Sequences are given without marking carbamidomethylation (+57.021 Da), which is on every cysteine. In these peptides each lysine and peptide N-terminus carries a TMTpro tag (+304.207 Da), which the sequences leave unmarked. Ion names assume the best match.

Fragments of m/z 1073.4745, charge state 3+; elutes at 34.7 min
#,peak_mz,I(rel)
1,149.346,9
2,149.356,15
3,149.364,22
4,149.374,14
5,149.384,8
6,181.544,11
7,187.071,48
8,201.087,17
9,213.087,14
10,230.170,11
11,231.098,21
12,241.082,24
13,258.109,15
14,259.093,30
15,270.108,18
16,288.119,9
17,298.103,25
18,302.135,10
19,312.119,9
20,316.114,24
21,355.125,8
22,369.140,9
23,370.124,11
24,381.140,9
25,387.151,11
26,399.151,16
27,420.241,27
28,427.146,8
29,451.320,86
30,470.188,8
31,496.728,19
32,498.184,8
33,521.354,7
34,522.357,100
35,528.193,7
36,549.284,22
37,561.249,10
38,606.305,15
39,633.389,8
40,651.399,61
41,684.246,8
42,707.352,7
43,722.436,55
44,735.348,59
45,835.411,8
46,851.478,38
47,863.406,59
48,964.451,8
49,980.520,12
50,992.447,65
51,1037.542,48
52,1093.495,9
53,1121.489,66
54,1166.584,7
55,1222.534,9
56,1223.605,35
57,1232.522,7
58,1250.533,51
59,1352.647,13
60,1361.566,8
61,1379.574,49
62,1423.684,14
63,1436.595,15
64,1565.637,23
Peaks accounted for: 522.357 is y2; 451.320 is y1; 1121.489 is b7; 992.447 is b6; 651.399 is y3; 735.348 is b4; 863.406 is b5; 722.436 is y4; 1250.533 is b8; 1379.574 is b9; 1037.542 is y7; 187.071 is int EG; 851.478 is y5; 1223.605 is y9; 259.093 is int EE; 420.241 is b1; 298.103 is int EGE-H2O; 241.082 is int EE-H2O; 316.114 is int EGE; 1565.637 is b11; 549.284 is b2; 231.098 is int ET; 270.108 is int GET-H2O; 201.087 is int EA; 1436.595 is b10; 606.305 is b3; 258.109 is int EQ; 1423.684 is y11; 213.087 is int ET-H2O; 1352.647 is y10; 980.520 is y6; 387.151 is int EQE; 302.135 is int TEA; 1093.495 is a7; 288.119 is int GET; 1222.534 is a8; 369.140 is int EQE-H2O; 835.411 is a5; 964.451 is a6; 1361.566 is b9-H2O; 633.389 is y3-H2O; 1166.584 is y8; 1232.522 is b8-H2O; 707.352 is a4
Possible sequences: {"DEGEQEEEEGETEAEGEGEEAEAK": "99%"}
Theoretical neutral mass: 3217.4039 Da; Share of listed intensity explained: 85%; Backbone bonds with an ion: 22 of 23; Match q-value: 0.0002; Measured neutral mass: 3217.402 Da; Order not shown by the fragments: T12-E13

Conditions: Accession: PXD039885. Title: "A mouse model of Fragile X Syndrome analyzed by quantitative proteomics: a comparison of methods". The origin of the sample is Mus musculus. Cryopulverized cerebellum lysed by sonication, DTT/CAA, SP3 cleanup and on-bead Trypsin/LysC digestion; TMTpro labeling and high pH reverse phase fractionation; EASY-nLC 1200, 50 cm EASY-Spray column, Orbitrap Eclipse with MS2, SPS-MS3 or RTS-MS3 acquisition. Sample details: material: cerebellum; tmt mix: wild type and Fmr1 knockout. Cleaved with trypsin. Mass spectrometer Orbitrap Eclipse, fragmentation HCD.